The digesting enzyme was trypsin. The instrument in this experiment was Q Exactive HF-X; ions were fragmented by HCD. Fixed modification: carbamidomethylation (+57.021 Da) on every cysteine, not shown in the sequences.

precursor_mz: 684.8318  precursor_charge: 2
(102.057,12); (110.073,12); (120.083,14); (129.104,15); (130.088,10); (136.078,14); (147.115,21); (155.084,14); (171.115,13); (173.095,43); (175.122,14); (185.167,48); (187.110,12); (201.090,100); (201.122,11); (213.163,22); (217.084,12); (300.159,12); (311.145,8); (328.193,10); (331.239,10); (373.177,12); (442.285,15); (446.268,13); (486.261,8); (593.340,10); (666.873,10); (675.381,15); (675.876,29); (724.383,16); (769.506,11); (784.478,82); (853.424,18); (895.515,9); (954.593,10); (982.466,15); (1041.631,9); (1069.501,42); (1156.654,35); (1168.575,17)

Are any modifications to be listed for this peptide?
No, nothing to report.

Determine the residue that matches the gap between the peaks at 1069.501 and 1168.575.
Subtraction gives 99.074, which matches the residue mass of valine (V) (99.068).

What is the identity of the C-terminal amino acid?
Lysine, i.e. K.

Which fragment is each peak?
147.115 [y1 +K], 331.239 [y3 +LA], 446.268 [y4 +D], 593.340 [y5 +F], 724.383 [y6 +M], 853.424 [y7 +E], 982.466 [y8 +E], 1069.501 [y9 +S], 1168.575 [y10 +V], 201.090 [b2 +AE], 300.159 [b3 +V], 129.104 [y1-H2O], 130.088 [y1-NH3], 173.095 [a2], 187.110 [internal VS], 217.084 [internal SE], 102.057 [imm E], 120.083 [imm F]

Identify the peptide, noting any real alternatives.
AEVSEEMFDLAK
Assignment confidence: 0.99
Next best: none
Apparently also in the isolation window: LVDSGLPIQLSAR/2 at m/z 684.91, with 175.122 [y1], 213.163 [b2], 328.193 [b3], 784.478 [y7], 954.593 [y9], 1156.654 [y11]